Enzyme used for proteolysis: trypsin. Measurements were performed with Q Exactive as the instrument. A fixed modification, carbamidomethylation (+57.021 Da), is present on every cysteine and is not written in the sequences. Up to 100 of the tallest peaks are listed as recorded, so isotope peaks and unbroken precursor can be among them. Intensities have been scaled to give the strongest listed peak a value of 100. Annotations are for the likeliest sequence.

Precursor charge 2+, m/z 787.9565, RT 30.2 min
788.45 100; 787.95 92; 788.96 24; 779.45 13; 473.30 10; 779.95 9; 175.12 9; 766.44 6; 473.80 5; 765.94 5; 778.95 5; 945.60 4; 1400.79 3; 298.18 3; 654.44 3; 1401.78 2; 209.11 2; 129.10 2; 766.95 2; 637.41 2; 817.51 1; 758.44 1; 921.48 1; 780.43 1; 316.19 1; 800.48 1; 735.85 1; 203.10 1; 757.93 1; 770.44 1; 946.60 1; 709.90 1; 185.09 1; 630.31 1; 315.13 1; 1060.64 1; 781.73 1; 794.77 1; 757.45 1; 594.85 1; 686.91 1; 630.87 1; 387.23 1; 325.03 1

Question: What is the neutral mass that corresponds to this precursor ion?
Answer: With 1.00728 as the proton mass, (m/z − 1.00728) × 2 = 1573.898 Da.

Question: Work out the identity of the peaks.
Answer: 175.12 -> y(1); 654.44 -> y(5); 817.51 -> y(6); 945.60 -> y(7); 473.30 -> y(7)^2; 594.85 -> y(9)^2; 686.91 -> y(11)^2; 203.10 -> b(2); 316.19 -> b(3); 387.23 -> b(4); 630.31 -> b(6); 921.48 -> b(8); 1400.79 -> b(12); 637.41 -> y(5)-17; 800.48 -> y(6)-17; 185.09 -> b(2)-18; 298.18 -> b(3)-18; 778.95 -> p-18^2; 779.45 -> p-17^2; 787.95 -> p^2; 315.13 -> int(AQD); 473.80 -> y(7)^2 isotope; 779.95 -> p-17^2 isotope; 788.45 -> p^2 isotope; 788.96 -> p^2 2nd isotope; 946.60 -> y(7) isotope

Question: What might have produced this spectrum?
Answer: TTLAQDKYPIIRR
Confidence: near certain, 99%

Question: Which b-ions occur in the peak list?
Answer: b2, b3, b4, b6, b8 and b12.

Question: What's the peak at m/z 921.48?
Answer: Assignment for m/z 921.48: b(8), i.e. the first 8 residues (TTLAQDKY), charge 1+.

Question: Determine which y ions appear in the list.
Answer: y1, y5, y6, y7, y9 and y11.

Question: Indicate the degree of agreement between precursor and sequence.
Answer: The computed m/z is 787.9543; the error is therefore +2.8 ppm.